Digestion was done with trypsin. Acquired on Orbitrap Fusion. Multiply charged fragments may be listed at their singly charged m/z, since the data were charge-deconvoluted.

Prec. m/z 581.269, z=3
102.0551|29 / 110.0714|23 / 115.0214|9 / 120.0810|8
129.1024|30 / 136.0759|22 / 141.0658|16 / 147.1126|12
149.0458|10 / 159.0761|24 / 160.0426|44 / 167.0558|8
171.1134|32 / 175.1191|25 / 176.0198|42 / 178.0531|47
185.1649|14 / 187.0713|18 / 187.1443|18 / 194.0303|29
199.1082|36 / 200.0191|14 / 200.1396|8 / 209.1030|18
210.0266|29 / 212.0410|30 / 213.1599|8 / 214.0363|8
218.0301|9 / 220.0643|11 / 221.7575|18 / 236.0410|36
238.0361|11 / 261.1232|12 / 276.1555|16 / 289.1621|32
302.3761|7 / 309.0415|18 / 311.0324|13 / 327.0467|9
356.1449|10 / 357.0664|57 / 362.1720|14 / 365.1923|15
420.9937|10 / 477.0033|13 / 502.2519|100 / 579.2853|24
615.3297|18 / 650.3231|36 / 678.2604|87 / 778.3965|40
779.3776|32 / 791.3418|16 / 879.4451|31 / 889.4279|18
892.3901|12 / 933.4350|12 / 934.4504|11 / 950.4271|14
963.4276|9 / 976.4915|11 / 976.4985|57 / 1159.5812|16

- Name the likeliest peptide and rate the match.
  HAGVVDAEATIC[+57.0215]NDNR
Assignment confidence: 0.99

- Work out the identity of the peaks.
  y5+	678.2604
b7+	650.3231
y2+	289.1621
E immonium	102.0551
y1+	175.1191
b6+	579.2853
H immonium	110.0714
b2+	209.1030
y6+	791.3418
b4+	365.1923
y7+	892.3901
b10-H2O+	933.4350
y8+	963.4276

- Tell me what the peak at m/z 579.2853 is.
  m/z: 579.2853 | Ion: b6+ | Description: the first 6 residues (HAGVVD), charge 1+

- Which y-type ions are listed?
  y1, y2, y5, y6, y7 and y8.

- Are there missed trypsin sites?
  Zero.

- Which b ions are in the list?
  b2, b4, b6 and b7.